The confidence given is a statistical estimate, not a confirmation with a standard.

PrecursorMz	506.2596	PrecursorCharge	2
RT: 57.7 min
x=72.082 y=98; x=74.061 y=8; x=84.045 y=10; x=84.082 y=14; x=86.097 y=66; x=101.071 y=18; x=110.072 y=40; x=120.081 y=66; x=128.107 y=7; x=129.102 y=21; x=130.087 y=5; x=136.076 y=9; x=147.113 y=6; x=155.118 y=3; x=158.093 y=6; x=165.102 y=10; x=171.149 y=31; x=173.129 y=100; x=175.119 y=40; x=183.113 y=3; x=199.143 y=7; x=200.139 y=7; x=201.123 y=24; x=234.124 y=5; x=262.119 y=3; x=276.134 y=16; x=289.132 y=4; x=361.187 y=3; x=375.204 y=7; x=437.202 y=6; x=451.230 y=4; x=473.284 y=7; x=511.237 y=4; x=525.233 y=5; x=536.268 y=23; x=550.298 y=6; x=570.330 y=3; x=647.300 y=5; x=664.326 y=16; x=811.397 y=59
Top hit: TVFQVMMR, probability 0.99
PTMs: none; Elemental formula: C44H74N12O11S2; Mass error: +0.5 ppm; Cleavages seen: 5 of 7; Order taken from the database: T1-V2
Fragment assignments: 72.082 [immonium V], 74.061 [a1], 84.045 [immonium Q-NH3], 101.071 [immonium Q], 120.081 [immonium F], 158.093 [y1-NH3], 173.129 [a2], 175.119 [y1], 183.113 [b2-H2O], 201.123 [b2], 276.134 [int FQ], 289.132 [y2-NH3], 375.204 [int VFQ], 437.202 [y3], 536.268 [y4], 647.300 [y5-NH3], 664.326 [y5], 811.397 [y6]

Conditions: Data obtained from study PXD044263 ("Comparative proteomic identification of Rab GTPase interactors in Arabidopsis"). The sample is from Arabidopsis thaliana. Experimental condition: strain: Col-0; material: roots; treatment: naphthyl acetic acid; dose: 5 µM; time: 3 days after treatment (17 days growth); medium: 0.3x Murashige and Skoog, 1% sucrose, liquid; extract: anti-GFP co-immunoprecipitation of crosslinked microsomes. Enzyme used for proteolysis: trypsin. Instrument for these spectra: Q Exactive.